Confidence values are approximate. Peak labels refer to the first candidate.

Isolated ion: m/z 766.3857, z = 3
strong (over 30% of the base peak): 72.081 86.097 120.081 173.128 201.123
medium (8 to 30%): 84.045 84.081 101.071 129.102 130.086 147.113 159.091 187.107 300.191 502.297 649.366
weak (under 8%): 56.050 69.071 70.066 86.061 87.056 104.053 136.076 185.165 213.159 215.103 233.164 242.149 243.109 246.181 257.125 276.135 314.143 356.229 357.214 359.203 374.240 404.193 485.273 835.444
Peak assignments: {"y1": 147.113, "y2": 246.181, "y3": 374.240, "y4": 502.297, "y5": 649.366, "y6": 835.444, "b2": 201.123, "b3": 300.191, "y1-H2O": 129.102, "y1-NH3": 130.086, "y3-H2O": 356.229, "y3-NH3": 357.214, "y4-NH3": 485.273, "a2": 173.128, "internal IV-CO": 185.165, "internal VS": 187.107, "internal IV": 213.159, "internal IQ": 242.149, "internal NQ": 243.109, "internal QQ": 257.125, "internal FQ": 276.135, "internal ANQ": 314.143, "internal FQQ": 404.193, "imm. V": 72.081, "imm. Q-NH3": 84.045, "imm. K-NH3": 84.081, "imm. L/I": 86.097, "imm. N": 87.056, "imm. Q": 101.071, "imm. M": 104.053, "imm. F": 120.081, "imm. W": 159.091}
Peptide candidates:
#1 SIVSGMANQADFIQWFQQVK - 0.90
Chemical formula: C104H157N27O30S
Intensity explained: 94%
Backbone bonds with an ion: 8 of 19
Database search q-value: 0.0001
Neutral mass: 2296.135 Da

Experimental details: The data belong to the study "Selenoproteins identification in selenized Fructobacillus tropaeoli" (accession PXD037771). In terms of species, the sample is from Fructobacillus tropaeoli. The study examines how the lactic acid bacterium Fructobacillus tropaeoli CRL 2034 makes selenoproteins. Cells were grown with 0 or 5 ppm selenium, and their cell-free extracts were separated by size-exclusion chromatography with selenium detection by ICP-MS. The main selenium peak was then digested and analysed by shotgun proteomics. The sample: strain: CRL 2034; material: cell-free extract; medium: MRSf; time: 24 h growth; extract: size-exclusion chromatography selenium peak fraction, trypsin digest. Enzymatic digestion was performed using trypsin. Run on Q Exactive HF, fragmented with HCD.